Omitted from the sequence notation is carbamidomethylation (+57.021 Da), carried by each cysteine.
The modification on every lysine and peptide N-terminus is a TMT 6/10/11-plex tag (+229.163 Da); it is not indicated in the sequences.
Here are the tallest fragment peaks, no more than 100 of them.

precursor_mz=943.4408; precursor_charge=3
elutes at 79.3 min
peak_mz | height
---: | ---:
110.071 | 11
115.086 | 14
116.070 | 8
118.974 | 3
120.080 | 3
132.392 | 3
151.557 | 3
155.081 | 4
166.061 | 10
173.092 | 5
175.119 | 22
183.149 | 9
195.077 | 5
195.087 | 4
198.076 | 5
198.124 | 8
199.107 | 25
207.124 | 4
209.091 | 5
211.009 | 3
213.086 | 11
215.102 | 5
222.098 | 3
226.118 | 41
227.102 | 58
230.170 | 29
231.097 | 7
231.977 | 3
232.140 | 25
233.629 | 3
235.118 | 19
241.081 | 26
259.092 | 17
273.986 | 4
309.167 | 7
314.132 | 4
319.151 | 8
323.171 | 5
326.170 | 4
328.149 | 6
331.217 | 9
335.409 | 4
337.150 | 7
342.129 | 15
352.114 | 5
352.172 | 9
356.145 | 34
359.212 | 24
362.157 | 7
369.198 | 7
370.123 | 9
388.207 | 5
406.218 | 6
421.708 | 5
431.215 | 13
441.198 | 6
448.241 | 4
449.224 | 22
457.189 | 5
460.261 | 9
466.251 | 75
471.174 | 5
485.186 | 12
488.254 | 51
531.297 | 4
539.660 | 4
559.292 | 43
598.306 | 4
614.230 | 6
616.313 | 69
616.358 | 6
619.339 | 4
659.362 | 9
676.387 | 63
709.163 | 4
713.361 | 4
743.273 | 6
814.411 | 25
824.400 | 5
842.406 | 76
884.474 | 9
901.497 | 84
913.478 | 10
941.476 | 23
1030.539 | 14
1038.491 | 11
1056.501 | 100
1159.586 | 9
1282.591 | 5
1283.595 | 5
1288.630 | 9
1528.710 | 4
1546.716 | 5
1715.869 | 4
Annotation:
* 1056.501 = b8
* 901.497 = y8
* 842.406 = b6
* 466.251 = y4
* 616.313 = b4
* 676.387 = y6
* 227.102 = internal PE
* 488.254 = b2
* 559.292 = b3
* 226.118 = internal PQ
* 356.145 = internal PEE
* 230.170 = tag ion
* 241.081 = internal EE-H2O
* 814.411 = a6
* 232.140 = y2
* 199.107 = internal PE-CO
* 359.212 = b1
* 941.476 = b7
* 449.224 = y4-NH3
* 175.119 = y1
* 235.118 = internal PH
* 259.092 = internal EE
* 342.129 = internal DPE
* 1030.539 = y9
* 485.186 = internal PEEE
* 1038.491 = b8-H2O
* 213.086 = internal DP
* 110.071 = imm(H)
* 913.478 = a7
* 884.474 = y8-NH3
* 331.217 = a1
* 1159.586 = y10
* 352.172 = y3-NH3
* 1288.630 = y11
* 659.362 = y6-NH3
* 460.261 = a2
* 198.124 = internal PQ-CO
* 369.198 = y3
* 231.097 = internal EE-CO
* 743.273 = internal PEEEEE
* 614.230 = internal PEEEE
* 441.198 = internal PEVD
* 323.171 = internal PQP
* 215.102 = internal VD
* 824.400 = b6-H2O
* 471.174 = internal DPEE
* 209.091 = internal PE-H2O
* 1546.716 = y13
* 1283.595 = b10 isotope
* 1282.591 = b10
* 531.297 = a3
* 195.087 = internal HG
* 598.306 = b4-H2O
* 713.361 = b5
* 326.170 = internal PEV
* 448.241 = y4-H2O
* 207.124 = internal PH-CO
* 155.081 = internal GP
* 1528.710 = y13-H2O
* 233.629 = y4++
Top hit: EEAGPEVDPEEEEEEPQPLPHGR
Match probability: 0.99
Modified residues: only the fixed ones | Elemental formula: C117[13C]4H183N30[15N]O47 | Calculated mass: 2827.2987 Da | Precursor mass error: +0.7 ppm | Intensity explained: 86% | Protein: Lysine-specific demethylase 4B (KDM4B, O94953) | Residues: 410-432

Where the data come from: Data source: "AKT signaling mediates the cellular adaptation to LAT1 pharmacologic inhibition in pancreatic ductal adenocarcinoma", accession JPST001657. The material is from Homo sapiens. Recorded for this sample: strain: MIA PaCa-2; material: cells. Proteolytic enzyme: trypsin. Data were collected on Q Exactive.